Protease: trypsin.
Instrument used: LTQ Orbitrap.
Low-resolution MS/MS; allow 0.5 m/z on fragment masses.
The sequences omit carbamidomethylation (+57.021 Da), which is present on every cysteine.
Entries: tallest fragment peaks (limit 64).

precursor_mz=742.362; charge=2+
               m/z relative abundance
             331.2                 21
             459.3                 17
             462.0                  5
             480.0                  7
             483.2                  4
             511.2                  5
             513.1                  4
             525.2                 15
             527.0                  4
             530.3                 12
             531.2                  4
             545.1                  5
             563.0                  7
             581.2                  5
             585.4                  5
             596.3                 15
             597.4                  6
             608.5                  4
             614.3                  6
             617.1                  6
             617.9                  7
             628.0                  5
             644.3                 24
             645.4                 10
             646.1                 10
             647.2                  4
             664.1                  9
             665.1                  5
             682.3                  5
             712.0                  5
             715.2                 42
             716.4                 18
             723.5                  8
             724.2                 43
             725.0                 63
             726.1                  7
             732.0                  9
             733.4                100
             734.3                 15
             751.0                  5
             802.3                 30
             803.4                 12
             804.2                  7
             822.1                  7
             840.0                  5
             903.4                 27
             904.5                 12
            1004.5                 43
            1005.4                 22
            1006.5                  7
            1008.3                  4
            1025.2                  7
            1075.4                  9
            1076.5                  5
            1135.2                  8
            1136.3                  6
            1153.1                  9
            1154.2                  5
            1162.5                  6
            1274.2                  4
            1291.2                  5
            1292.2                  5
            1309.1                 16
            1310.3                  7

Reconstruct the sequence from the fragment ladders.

From precursor m/z 742.362 and charge 2+, the neutral mass comes to 1482.709 Da.

y series (read from the C-terminus; start 19.018, water plus a proton):
y 331.2: +312.2 = possibly R + R
y 459.3: +128.1 = K/Q
y 530.3: +71.0 = A
y 644.3: +114.0 = N
y 715.2: +70.9 = A
y 802.3: +87.1 = S
y 903.4: +101.1 = T
y 1004.5: +101.1 = T
y 1075.4: +70.9 = A
y 1162.5: +87.1 = S
Beyond the last y ion, up to the whole peptide (MH+): 321.2 = residues left unassigned

Starting from a proton (1.007), the b series reads from the N-terminus:
b 480.0: +479.0 = residues left unassigned
b 581.2: +101.2 = T
b 682.3: +101.1 = T
b 1025.2: +342.9 = residues left unassigned

Putting the steps together: <gap 321.2>SATTSANA(K/Q)<gap 312.2>. This is not a full sequence.

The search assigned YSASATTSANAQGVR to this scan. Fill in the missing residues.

321.2: YSA, 321.132 by calculation
312.2: GVR, 312.191 by calculation
Peptide mass: 1482.706 Da (calculated).

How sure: 0.99
Peaks accounted for:
331.2,y3
459.3,y4
462.0,b5-H2O
480.0,b5
530.3,y5
531.2,y5 isotope
563.0,b6-H2O
581.2,b6
644.3,y6
645.4,y6 isotope
664.1,b7-H2O
665.1,b7-H2O isotope
682.3,b7
715.2,y7
716.4,y7 isotope
733.4,prec-H2O++
802.3,y8
803.4,y8 isotope
903.4,y9
904.5,y9 isotope
1004.5,y10
1005.4,y10 isotope
1008.3,b11-NH3
1025.2,b11
1075.4,y11
1076.5,y11 isotope
1162.5,y12